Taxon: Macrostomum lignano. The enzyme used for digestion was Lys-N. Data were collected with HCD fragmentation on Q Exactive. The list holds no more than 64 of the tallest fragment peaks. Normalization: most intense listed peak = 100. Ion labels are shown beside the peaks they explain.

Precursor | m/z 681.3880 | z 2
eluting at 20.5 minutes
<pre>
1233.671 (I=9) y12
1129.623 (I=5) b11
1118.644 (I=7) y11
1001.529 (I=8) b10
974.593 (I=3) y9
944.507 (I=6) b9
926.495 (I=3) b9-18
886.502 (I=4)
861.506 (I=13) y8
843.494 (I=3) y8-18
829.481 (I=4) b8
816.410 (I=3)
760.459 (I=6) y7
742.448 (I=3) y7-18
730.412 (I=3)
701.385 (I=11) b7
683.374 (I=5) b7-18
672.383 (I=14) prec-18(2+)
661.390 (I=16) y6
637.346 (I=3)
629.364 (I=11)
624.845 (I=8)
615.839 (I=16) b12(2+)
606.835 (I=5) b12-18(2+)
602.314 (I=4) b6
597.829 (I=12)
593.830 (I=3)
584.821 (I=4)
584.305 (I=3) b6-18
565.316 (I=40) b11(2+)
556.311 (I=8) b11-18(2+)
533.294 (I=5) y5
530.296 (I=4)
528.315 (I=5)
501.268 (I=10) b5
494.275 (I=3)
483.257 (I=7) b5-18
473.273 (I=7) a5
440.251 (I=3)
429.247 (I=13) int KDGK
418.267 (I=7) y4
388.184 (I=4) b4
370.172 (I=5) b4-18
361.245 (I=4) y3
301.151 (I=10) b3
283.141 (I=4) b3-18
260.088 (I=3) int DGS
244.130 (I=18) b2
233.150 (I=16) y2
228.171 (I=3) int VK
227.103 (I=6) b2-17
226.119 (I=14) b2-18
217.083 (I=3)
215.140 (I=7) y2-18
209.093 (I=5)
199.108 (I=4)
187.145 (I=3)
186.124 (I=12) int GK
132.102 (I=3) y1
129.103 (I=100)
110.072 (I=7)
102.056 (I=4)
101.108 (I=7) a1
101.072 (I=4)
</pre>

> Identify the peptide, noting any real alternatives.
KDGSITVKDGKTL 99%

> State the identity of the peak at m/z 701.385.
Identity of m/z 701.385: b7 - the first 7 residues (KDGSITV), charge 1+.

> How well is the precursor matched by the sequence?
The deviation from the calculated m/z of 681.3854 is +3.9 ppm.

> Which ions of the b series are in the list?
b2, b3, b4, b5, b6, b7, b8, b9, b10, b11 and b12.